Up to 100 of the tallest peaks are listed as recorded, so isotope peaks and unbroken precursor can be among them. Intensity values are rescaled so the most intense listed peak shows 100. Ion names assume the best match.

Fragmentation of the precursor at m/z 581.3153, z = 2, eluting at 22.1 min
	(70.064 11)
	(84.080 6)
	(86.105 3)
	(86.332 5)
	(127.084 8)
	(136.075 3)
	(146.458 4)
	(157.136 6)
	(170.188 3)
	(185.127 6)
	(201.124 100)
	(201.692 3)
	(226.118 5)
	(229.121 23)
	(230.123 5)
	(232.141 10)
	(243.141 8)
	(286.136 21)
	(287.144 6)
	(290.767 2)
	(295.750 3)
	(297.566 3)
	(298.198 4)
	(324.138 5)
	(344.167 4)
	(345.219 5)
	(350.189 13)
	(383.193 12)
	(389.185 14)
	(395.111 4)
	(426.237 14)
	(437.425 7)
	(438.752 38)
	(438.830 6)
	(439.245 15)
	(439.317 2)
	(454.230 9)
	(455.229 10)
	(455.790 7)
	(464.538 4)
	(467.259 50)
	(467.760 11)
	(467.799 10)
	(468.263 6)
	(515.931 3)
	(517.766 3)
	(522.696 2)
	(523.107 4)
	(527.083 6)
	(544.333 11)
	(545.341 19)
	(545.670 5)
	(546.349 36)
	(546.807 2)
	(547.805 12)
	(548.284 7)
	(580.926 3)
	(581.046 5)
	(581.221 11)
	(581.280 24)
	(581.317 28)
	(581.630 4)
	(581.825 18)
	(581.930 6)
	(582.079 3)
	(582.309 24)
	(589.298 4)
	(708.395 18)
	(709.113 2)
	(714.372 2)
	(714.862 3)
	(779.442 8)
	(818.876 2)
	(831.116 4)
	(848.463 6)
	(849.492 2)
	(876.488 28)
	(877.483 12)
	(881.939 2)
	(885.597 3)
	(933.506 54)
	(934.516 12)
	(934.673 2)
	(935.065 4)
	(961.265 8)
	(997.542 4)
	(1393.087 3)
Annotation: 232.141 -> y2 +GR | 345.219 -> y3 +L | 545.341 -> y5 +SI | 708.395 -> y6 +Y | 779.442 -> y7 +A | 876.488 -> y8 +P | 438.752 -> y8²⁺ | 933.506 -> y9 +G | 467.259 -> y9²⁺ | 229.121 -> b2 +DL | 286.136 -> b3 +G | 383.193 -> b4 +P | 454.230 -> b5 +A | 201.124 -> a2 | 426.237 -> a5 | 581.317 -> prec²⁺ | 226.118 -> int. GPA | 389.185 -> int. GPAY | 70.064 -> immonium P | 136.075 -> immonium Y | 230.123 -> b2 iso1 | 467.760 -> y9²⁺ iso1 | 468.263 -> y9²⁺ iso2 | 934.516 -> y9 iso1
Top hit: DLGPAYSILGR
Match probability: 0.99
Competing matches: none found
PTMs: none
Precursor error: -2.5 ppm
Explained intensity: 55%
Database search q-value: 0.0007
Protein's organism: Equus caballus
Stretches of unproven order: D1-L2, S7-I8, G10-R11

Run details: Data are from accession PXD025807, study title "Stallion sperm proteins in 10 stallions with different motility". The sample is from Equus caballus. Sperm proteins digested with trypsin; peptides separated on an AdvanceBio Peptide Mapping C18 column (65 min acetonitrile gradient) and analysed on an Agilent Q-TOF in positive ESI with auto MS/MS, label-free. The sample: material: spermatozoa; method: reversed-phase UHPLC, positive ESI, Q-TOF, auto MS/MS, label-free. Proteolytic enzyme: trypsin. Fragmented by CID.